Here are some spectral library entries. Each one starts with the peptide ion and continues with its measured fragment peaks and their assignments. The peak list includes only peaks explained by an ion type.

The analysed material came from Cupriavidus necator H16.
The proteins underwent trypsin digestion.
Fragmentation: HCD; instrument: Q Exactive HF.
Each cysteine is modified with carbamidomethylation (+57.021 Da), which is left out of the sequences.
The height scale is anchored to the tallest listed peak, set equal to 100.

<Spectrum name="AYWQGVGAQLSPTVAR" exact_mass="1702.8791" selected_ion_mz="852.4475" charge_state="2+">
<mzs>136.076 159.092 175.119 207.113 235.108 246.156 285.156 315.145 350.150 372.167 421.187 471.235 478.209 526.299 543.325 549.244 578.276 589.236 606.265 630.357 633.353 642.358 677.342 687.326 688.309 705.338 726.886 743.441 843.939 871.500 942.537 961.462 982.536 999.559 1098.629 1155.648 1266.685 1283.706 1469.794</mzs>
<intensities>6 55 5 8 8 8 4 26 3 7 9 2 4 3 25 3 2 3 10 27 6 3 4 2 3 5 2 21 2 24 17 2 2 100 18 71 6 18 3</intensities>
<ion>"Y immonium" "W immonium" "y1" "a2" "b2" "y2" "internal QGV" "internal WQ" "internal YW" "internal WQG" "b3" "internal WQGV" "internal YWQ" "y5-NH3" "y5" "b4" "a5" "b5-NH3" "b5" "y6" "y13-H2O^2" "y13^2" "a6" "b6-H2O" "b6-NH3" "b6" "y14-NH3^2" "y7" "parent-NH3^2" "y8" "y9" "b9" "y10-NH3" "y10" "y11" "y12" "y13-NH3" "y13" "y14"</ion>
</Spectrum>
Confidence in the match: very strong